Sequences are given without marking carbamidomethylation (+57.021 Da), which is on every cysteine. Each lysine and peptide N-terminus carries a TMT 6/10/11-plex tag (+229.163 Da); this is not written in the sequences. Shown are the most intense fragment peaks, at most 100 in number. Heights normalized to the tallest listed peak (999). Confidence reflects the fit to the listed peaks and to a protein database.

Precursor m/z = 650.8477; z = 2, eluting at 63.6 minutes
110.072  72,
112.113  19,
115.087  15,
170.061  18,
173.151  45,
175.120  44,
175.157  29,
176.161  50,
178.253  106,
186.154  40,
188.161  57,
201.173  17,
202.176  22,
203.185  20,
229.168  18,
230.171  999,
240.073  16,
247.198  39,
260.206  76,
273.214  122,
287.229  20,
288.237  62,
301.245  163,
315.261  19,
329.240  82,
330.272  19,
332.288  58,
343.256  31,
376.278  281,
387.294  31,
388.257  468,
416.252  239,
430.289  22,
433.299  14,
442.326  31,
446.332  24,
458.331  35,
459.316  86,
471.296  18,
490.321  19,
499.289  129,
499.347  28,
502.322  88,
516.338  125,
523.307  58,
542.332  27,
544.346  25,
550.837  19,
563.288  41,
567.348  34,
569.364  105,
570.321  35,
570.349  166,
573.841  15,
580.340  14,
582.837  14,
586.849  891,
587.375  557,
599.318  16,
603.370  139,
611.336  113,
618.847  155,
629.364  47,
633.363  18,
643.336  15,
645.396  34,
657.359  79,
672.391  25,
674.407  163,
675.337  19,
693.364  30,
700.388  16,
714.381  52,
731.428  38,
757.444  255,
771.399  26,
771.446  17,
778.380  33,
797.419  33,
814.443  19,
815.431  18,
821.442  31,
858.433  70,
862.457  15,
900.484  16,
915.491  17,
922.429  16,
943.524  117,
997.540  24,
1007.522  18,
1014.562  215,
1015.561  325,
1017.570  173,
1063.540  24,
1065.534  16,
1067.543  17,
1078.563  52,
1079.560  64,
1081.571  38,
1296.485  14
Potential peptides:
- WM(+15.99)ASGM(+15.99)K	90%
Chemical formula: C51[13C]8H95N11[15N]2O15S2
Monoisotopic mass: 1299.6721 Da
Error: +6.7 ppm
Share of listed intensity explained: 36%
Cleavages seen: 5 of 6
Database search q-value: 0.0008
From protein: Transcription-repair-coupling factor (mfd, B8FZB7)
Residues: 1110-1116
Order taken from the database: A3-S4
Matched peaks: 230.171 intact tag, 376.278 y1+, 388.257 a1+, 416.252 b1+, 459.316 y2-CH4SO+, 499.289 b2-CH4SO+, 516.338 y3-CH4SO+, 563.288 b2+, 580.340 y3+, 603.370 y4-CH4SO+, 618.847 parent-CH4SO++, 657.359 b4-CH4SO+, 674.407 y5-CH4SO+, 714.381 b5-CH4SO+, 778.380 b5+, 821.442 y6-CH4SO+

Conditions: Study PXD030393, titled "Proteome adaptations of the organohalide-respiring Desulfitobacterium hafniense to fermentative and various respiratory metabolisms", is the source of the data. Taxonomy: Desulfitobacterium hafniense DCB-2. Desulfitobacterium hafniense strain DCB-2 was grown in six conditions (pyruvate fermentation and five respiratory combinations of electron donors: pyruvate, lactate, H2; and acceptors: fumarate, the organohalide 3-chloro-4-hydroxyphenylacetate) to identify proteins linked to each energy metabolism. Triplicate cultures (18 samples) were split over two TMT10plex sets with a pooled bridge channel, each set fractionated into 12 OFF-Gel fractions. Sample details: strain: DCB-2; material: cells; extract: OFF-Gel peptide fraction; fraction: 12. Digestion of the proteins employed trypsin. Fragmentation: HCD; instrument: Orbitrap Fusion Lumos.